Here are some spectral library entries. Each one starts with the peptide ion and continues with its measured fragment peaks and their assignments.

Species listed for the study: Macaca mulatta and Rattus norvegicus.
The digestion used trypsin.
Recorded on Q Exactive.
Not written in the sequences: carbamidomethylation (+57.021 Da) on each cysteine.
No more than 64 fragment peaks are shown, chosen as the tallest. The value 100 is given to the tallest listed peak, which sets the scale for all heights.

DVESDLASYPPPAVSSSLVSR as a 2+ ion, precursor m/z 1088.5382
1519.795 <2%>
1517.794 <8%> [y15]
1446.755 <11%> [y14]
1359.727 <10%> [y13]
1292.605 <2%>
1196.660 <100%> [y12]
1179.631 <5%> [y12-NH3]
1178.651 <2%> [y12-H2O]
1099.607 <7%> [y11]
1002.554 <3%> [y10]
962.401 <2%> [b9-H2O]
799.348 <4%> [b8-H2O]
778.281 <4%>
760.279 <3%>
735.399 <3%> [y7]
730.323 <4%> [b7]
712.311 <2%> [b7-H2O]
659.282 <4%> [b6]
598.833 <3%> [y12(2+)]
576.227 <3%>
546.203 <4%> [b5]
544.202 <2%>
528.191 <3%> [b5-H2O]
516.229 <2%>
498.218 <2%>
447.186 <4%>
431.175 <3%> [b4]
427.181 <2%>
413.163 <2%> [b4-H2O]
399.187 <2%>
392.144 <2%>
389.181 <2%>
387.185 <2%> [internal SDLA]
348.118 <2%>
344.144 <4%> [b3]
332.108 <3%> [internal ESD]
316.148 <2%> [a3]
314.096 <3%> [internal ESD-H2O]
229.118 <3%> [internal VE]
215.102 <3%> [b2]
187.107 <3%> [a2]
Confidence in the match: 0.99

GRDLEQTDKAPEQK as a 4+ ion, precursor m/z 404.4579
738.321 <5%>
723.413 <6%>
708.365 <5%>
694.387 <32%>
581.302 <100%>
580.271 <35%>
572.300 <12%> [y5]
571.282 <13%> [b5]
565.296 <13%>
564.293 <6%>
563.299 <5%>
559.319 <34%>
543.287 <5%> [a5]
523.311 <13%>
514.253 <6%> [y9-NH3(2+)]
501.266 <21%> [y4]
488.280 <11%>
453.208 <20%>
442.239 <24%> [b4]
418.240 <6%>
414.242 <11%> [a4]
407.232 <5%>
387.186 <89%> [y3-NH3]
386.200 <8%> [y3-H2O]
359.241 <5%>
354.686 <7%>
347.697 <6%>
346.173 <4%>
329.156 <39%> [b3]
304.161 <5%>
303.212 <11%>
297.200 <5%>
276.152 <8%>
275.170 <6%> [y2]
262.118 <9%>
258.144 <17%> [y2-NH3]
257.168 <6%>
251.051 <5%>
245.091 <12%>
240.133 <6%>
237.133 <5%>
227.175 <12%>
226.118 <5%>
223.056 <5%>
215.138 <8%>
207.626 <8%>
203.139 <8%>
201.124 <7%>
199.180 <55%>
197.128 <7%>
197.103 <5%> [b2-NH3]
187.144 <6%>
175.119 <24%>
173.128 <5%>
159.091 <11%>
147.112 <34%> [y1]
145.043 <11%>
141.102 <6%>
136.076 <8%>
130.086 <18%> [y1-NH3]
130.050 <7%>
129.102 <87%> [y1-H2O]
129.066 <5%>
120.081 <6%>
Confidence in the match: 0.99

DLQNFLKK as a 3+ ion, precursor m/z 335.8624
649.403 <3%> [y5]
632.345 <2%>
556.379 <3%>
535.360 <4%> [y4]
522.302 <8%>
485.250 <2%>
428.285 <42%>
409.218 <18%>
388.290 <4%> [y3]
380.721 <16%> [y6-NH3(2+)]
380.228 <6%>
373.150 <4%>
372.211 <3%>
372.165 <2%>
345.155 <3%>
331.232 <3%>
318.118 <2%>
300.847 <3%>
282.180 <9%>
275.207 <8%> [y2]
260.196 <8%>
259.061 <4%>
258.052 <2%>
257.197 <2%> [y2-H2O]
257.095 <2%>
242.185 <9%>
241.050 <11%>
240.105 <4%>
233.164 <10%>
226.081 <3%>
225.159 <2%>
225.098 <2%>
215.111 <2%>
207.113 <3%>
201.123 <42%> [a2]
201.102 <14%>
183.113 <5%>
175.119 <6%>
169.097 <13%>
166.086 <2%>
156.101 <2%>
147.112 <15%> [y1]
141.102 <7%>
137.009 <2%>
130.086 <10%> [y1-NH3]
129.102 <100%> [y1-H2O]
123.080 <3%>
120.081 <45%> [F immonium]
115.075 <5%>
113.060 <2%>
111.080 <2%>
105.037 <3%>
101.107 <2%> [K immonium]
101.071 <5%> [Q immonium]
101.060 <2%>
99.044 <2%>
97.065 <6%>
95.086 <2%>
88.040 <12%> [a1]
86.097 <49%> [L/I immonium]
84.081 <28%> [K-NH3 immonium]
84.045 <9%> [Q-NH3 immonium]
83.050 <3%>
70.066 <4%>
Confidence in the match: 0.99

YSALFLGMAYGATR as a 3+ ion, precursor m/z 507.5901
827.380 <10%>
826.389 <22%> [y8]
769.361 <10%> [y7]
752.390 <4%> [b7]
734.372 <3%>
724.404 <3%> [a7]
695.368 <5%> [b6]
645.324 <4%>
638.323 <50%> [y6]
582.288 <5%> [b5]
571.321 <4%>
567.286 <63%> [y5]
554.292 <4%> [a5]
450.939 <4%>
435.221 <4%> [b4]
404.224 <83%> [y4]
401.216 <6%>
398.217 <5%>
393.223 <4%>
390.200 <4%>
387.195 <4%> [y4-NH3]
347.203 <5%> [y3]
333.204 <14%>
332.196 <4%> [internal ALF]
330.176 <3%> [y3-NH3]
319.195 <4%>
315.193 <10%>
304.128 <5%> [b3-H2O]
292.126 <4%> [internal AYG]
272.161 <9%> [internal SAL]
261.159 <6%> [internal LF]
259.138 <4%> [y2-NH3]
254.148 <4%> [internal SAL-H2O]
233.164 <4%> [internal LF-CO]
233.091 <3%> [b2-H2O]
226.118 <4%>
219.173 <4%>
215.140 <4%>
207.112 <11%>
185.129 <4%> [internal AL]
183.100 <5%>
175.118 <28%> [y1]
169.085 <10%>
165.054 <5%>
155.106 <12%>
147.113 <11%>
139.111 <5%>
139.075 <4%>
137.096 <4%>
137.008 <14%>
136.075 <100%> [Y immonium]
133.085 <9%>
130.086 <4%>
129.102 <34%>
123.080 <19%>
121.101 <4%>
120.081 <46%> [F immonium]
119.049 <11%>
115.075 <9%>
113.071 <4%>
113.059 <6%>
110.071 <14%>
109.065 <11%>
105.037 <12%>
Confidence in the match: 0.99